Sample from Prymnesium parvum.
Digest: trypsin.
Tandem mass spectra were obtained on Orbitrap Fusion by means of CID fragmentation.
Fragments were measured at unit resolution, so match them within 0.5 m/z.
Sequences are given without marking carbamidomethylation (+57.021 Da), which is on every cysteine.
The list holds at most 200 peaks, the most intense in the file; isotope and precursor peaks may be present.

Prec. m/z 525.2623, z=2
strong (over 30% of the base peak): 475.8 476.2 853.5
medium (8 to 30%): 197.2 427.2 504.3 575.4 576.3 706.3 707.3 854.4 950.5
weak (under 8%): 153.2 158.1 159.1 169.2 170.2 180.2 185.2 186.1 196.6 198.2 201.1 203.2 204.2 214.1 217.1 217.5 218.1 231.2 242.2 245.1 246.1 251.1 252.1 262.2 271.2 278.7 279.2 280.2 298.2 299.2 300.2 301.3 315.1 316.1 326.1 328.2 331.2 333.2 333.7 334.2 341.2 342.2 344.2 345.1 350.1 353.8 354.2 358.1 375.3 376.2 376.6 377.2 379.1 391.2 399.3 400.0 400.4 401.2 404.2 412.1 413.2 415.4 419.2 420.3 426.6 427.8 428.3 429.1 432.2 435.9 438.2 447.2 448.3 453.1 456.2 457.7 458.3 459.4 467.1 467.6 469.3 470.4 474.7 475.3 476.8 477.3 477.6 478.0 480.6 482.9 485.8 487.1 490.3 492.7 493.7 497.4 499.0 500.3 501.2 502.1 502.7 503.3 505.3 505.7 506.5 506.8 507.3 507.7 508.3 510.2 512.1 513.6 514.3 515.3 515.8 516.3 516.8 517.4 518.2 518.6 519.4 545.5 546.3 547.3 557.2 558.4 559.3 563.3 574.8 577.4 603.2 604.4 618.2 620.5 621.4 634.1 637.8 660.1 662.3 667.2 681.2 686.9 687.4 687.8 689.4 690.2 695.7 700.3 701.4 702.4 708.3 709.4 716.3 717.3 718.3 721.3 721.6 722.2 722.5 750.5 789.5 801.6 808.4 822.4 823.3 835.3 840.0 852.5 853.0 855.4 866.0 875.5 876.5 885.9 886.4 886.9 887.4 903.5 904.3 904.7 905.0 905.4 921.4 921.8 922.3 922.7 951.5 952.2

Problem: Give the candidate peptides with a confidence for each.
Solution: VPFMAGNWK - 0.99

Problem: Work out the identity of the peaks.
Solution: 333.2 -> y2, 447.2 -> y3, 504.3 -> y4, 575.4 -> y5, 706.3 -> y6, 853.5 -> y7, 427.2 -> y7^2+, 950.5 -> y8, 475.8 -> y8^2+, 197.2 -> b2, 344.2 -> b3, 475.3 -> b4, 546.3 -> b5, 169.2 -> a2, 516.3 -> precursor-H2O^2+, 448.3 -> y3 iso1, 505.3 -> y4 iso1, 547.3 -> b5 iso1, 576.3 -> y5 iso1, 707.3 -> y6 iso1, 854.4 -> y7 iso1, 951.5 -> y8 iso1

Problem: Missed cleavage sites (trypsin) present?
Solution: None.

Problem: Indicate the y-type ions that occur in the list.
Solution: y2, y3, y4, y5, y6, y7 and y8.

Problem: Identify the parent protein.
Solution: Triosephosphate isomerase (AB1Y20_005136, A0AB34J5P9), residues 34 to 42.